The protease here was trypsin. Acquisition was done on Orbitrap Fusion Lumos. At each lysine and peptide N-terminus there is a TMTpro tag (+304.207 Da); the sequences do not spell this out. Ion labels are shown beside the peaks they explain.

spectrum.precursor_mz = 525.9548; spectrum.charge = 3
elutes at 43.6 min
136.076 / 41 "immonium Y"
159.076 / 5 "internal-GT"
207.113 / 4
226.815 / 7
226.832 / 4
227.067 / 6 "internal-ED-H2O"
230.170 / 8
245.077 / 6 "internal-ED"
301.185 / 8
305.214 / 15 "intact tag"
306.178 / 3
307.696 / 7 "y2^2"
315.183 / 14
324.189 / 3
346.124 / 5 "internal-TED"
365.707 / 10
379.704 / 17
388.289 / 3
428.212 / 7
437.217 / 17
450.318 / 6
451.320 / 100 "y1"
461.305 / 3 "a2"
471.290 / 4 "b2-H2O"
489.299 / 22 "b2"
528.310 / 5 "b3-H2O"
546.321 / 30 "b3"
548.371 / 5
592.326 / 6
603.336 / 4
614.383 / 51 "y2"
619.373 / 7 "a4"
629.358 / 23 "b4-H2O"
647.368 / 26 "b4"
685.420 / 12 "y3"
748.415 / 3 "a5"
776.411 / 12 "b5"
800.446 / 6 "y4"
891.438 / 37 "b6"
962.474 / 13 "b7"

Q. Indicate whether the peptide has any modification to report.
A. No, none.

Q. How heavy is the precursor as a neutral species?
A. First m/z − 1.00728, then × 3: 1574.843 Da.

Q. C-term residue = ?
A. Lysine, i.e. K.

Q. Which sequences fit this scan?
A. PSGTEDAYK
Chance of being right: 0.99

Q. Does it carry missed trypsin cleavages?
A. Missed sites: 0.